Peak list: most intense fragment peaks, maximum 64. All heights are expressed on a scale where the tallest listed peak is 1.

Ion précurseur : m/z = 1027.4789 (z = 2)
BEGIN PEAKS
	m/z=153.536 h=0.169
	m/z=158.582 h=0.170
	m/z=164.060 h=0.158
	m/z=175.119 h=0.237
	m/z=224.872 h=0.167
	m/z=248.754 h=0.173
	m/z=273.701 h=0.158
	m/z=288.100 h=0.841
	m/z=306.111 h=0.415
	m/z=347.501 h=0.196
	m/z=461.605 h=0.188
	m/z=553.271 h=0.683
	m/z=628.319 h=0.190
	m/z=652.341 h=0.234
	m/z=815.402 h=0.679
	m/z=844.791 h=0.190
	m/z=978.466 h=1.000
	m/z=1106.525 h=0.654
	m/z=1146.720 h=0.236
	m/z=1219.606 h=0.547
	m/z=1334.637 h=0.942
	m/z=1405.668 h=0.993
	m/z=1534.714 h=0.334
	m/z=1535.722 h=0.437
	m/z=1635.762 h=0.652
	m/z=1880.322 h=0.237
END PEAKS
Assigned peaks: y1 (175.12), y4 (553.27), y5 (652.34), y6 (815.40), y7 (978.47), y8 (1106.53), y9 (1219.61), y10 (1334.64), y11 (1405.67), y12 (1534.71), y13 (1635.76), b3 (306.11), b3-H2O (288.10), y12 M+1 (1535.72)
Interpretation: SSMLTEADLQYYVSQYR (high)
Modifications: none
Molecular formula: C90H136N22O31S
Calculated monoisotopic mass: 2052.9463 Da
Precursor error: -1.5 ppm
Intensity explained: 79%
Backbone bonds with an ion: 12 of 16

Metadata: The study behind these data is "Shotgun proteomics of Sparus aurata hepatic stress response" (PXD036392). Organism: Sparus aurata. Experimental condition: material: liver; trial: net handling; time: 45 days. Digest: trypsin. Mass spectrometer: Q Exactive.